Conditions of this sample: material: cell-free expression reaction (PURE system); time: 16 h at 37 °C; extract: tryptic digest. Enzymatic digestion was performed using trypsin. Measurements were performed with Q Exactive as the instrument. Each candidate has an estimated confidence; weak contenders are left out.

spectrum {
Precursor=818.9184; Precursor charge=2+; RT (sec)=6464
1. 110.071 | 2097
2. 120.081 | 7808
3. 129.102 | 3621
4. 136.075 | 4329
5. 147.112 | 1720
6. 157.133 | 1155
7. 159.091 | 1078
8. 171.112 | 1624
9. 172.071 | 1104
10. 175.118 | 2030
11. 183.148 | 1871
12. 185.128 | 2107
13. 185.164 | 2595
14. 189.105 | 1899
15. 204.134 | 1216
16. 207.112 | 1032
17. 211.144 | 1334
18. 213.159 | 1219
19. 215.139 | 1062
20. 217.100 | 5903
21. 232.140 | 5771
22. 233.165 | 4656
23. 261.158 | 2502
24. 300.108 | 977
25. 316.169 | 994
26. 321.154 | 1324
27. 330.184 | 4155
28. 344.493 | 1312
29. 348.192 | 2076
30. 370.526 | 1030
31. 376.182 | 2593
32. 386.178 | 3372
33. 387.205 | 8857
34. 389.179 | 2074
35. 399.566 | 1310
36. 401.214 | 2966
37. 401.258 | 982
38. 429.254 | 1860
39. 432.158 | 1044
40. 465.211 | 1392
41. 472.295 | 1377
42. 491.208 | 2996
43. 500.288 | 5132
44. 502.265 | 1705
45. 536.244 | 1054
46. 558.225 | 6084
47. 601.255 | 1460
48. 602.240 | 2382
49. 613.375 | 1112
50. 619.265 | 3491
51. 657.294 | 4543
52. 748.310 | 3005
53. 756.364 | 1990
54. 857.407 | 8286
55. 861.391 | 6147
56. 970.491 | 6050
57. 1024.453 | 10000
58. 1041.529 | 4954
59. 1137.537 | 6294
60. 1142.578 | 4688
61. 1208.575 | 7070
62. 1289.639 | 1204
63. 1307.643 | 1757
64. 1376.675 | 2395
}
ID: ICIVALYLEQDDGGK, very high, 99%
Mods: none; Calculated monoisotopic mass: 1635.8178 Da; Intensity explained: 55%; Bonds covered: 13 of 14; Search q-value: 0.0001; Stretches of unproven order: I1-C2
Identified fragments: 1024.453 = y9, 387.205 = internal-CIVA, 1208.575 = y11, 1137.537 = y10, 861.391 = y8, 217.100 = b2, 500.288 = b5, 136.075 = imm Y, 330.184 = b3, 129.102 = y1-H2O, 619.265 = y6, 748.310 = y7, 491.208 = y5, 185.164 = internal-IV-CO, 376.182 = y4, 261.158 = y3, 1376.675 = b12, 602.240 = y6-NH3, 185.128 = internal-AL, 348.192 = internal-ALY, 189.105 = a2, 429.254 = b4, 1307.643 = y12, 147.112 = y1, 171.112 = internal-VA, 601.255 = y6-H2O, 472.295 = a5, 213.159 = internal-IV, 204.134 = y2, 1289.639 = y12-H2O, 157.133 = internal-AL-CO, 613.375 = b6, 316.169 = internal-CIV, 401.258 = a4